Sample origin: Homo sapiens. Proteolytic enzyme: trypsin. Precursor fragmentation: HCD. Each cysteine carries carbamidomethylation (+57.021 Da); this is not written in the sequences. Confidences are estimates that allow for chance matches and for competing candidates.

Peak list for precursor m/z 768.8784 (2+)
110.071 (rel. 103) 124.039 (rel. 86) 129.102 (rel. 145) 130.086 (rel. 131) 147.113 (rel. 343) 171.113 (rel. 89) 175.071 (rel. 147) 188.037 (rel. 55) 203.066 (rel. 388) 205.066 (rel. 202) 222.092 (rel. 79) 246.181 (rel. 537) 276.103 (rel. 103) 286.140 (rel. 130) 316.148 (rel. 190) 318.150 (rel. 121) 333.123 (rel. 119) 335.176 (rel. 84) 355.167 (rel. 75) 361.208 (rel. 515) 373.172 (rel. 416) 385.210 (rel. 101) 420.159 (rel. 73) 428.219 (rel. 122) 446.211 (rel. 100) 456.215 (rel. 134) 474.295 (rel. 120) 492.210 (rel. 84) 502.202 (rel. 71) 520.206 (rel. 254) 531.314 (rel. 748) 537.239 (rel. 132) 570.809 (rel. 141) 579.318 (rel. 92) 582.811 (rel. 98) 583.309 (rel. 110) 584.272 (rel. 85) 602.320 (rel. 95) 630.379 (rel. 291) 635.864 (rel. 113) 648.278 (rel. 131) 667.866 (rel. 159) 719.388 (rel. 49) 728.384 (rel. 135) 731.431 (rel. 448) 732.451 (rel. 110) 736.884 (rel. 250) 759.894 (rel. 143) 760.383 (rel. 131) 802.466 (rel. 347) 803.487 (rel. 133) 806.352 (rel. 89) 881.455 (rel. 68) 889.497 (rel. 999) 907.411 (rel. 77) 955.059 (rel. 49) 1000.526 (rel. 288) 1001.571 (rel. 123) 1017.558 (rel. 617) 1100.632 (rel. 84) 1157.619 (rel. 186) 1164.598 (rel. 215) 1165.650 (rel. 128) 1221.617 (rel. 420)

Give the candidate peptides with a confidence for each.
SDLGM[+15.9949]QSATVGIDVK
Match probability: 99%
Close rivals: none close

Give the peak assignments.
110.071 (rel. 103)[none] 124.039 (rel. 86)[none] 129.102 (rel. 145)[y1-18] 130.086 (rel. 131)[y1-17] 147.113 (rel. 343)[y1] 171.113 (rel. 89)[internal-LG] 175.071 (rel. 147)[a2] 188.037 (rel. 55)[none] 203.066 (rel. 388)[b2] 205.066 (rel. 202)[internal-GM[+15.9949]] 222.092 (rel. 79)[none] 246.181 (rel. 537)[y2] 276.103 (rel. 103)[internal-M[+15.9949]Q] 286.140 (rel. 130)[internal-DLG] 316.148 (rel. 190)[b3] 318.150 (rel. 121)[internal-LGM[+15.9949]] 333.123 (rel. 119)[internal-GM[+15.9949]Q] 335.176 (rel. 84)[none] 355.167 (rel. 75)[none] 361.208 (rel. 515)[y3] 373.172 (rel. 416)[b4] 385.210 (rel. 101)[internal-VGID] 420.159 (rel. 73)[none] 428.219 (rel. 122)[none] 446.211 (rel. 100)[none] 456.215 (rel. 134)[none] 474.295 (rel. 120)[y4] 492.210 (rel. 84)[a5] 502.202 (rel. 71)[b5-18] 520.206 (rel. 254)[b5] 531.314 (rel. 748)[y5] 537.239 (rel. 132)[none] 570.809 (rel. 141)[none] 579.318 (rel. 92)[none] 582.811 (rel. 98)[none] 583.309 (rel. 110)[none] 584.272 (rel. 85)[none] 602.320 (rel. 95)[none] 630.379 (rel. 291)[y6] 635.864 (rel. 113)[none] 648.278 (rel. 131)[none] 667.866 (rel. 159)[none] 719.388 (rel. 49)[none] 728.384 (rel. 135)[none] 731.431 (rel. 448)[y7] 732.451 (rel. 110)[none] 736.884 (rel. 250)[parent-64^2] 759.894 (rel. 143)[none] 760.383 (rel. 131)[none] 802.466 (rel. 347)[y8] 803.487 (rel. 133)[none] 806.352 (rel. 89)[none] 881.455 (rel. 68)[none] 889.497 (rel. 999)[y9] 907.411 (rel. 77)[none] 955.059 (rel. 49)[none] 1000.526 (rel. 288)[y10-17] 1001.571 (rel. 123)[none] 1017.558 (rel. 617)[y10] 1100.632 (rel. 84)[none] 1157.619 (rel. 186)[y12-64] 1164.598 (rel. 215)[y11] 1165.650 (rel. 128)[none] 1221.617 (rel. 420)[y12]

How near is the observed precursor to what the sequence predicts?
Error in ppm: -5.1 (calculated m/z 768.8823).